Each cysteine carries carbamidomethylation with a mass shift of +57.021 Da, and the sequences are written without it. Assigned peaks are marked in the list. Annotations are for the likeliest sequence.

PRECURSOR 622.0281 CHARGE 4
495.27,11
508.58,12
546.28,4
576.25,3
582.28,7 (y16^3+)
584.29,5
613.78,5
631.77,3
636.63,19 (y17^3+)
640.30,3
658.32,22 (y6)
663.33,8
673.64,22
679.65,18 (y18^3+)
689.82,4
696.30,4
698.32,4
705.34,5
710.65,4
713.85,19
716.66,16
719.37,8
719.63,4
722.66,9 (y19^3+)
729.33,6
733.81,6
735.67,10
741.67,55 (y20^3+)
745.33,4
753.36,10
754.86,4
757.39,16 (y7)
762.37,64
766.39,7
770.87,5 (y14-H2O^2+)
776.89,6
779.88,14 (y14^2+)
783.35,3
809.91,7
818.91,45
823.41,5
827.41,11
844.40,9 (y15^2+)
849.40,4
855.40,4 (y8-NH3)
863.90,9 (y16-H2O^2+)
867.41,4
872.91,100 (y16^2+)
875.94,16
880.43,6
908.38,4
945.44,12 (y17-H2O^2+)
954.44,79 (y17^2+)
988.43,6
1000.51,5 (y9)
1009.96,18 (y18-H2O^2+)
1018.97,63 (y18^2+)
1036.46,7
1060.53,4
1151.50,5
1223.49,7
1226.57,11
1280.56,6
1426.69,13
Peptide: DFGEEYGEERGSEKDVYGYGAK 0.90
Elemental formula: C108H153N27O41 | Calculated mass: 2484.0717 Da | Precursor error: +4.6 ppm | Bonds covered: 10 of 21 | Observed mass: 2484.083 Da | Residues whose order the peaks leave open: D1-F2, E9-E13, K14-D15, Y17-K22

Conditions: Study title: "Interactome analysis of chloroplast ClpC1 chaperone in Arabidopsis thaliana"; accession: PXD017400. Material from Arabidopsis thaliana was analysed. Experimental condition: material: rosette leaf, StrepTactin affinity eluate. Digestion protease: trypsin. Instrument = Q Exactive.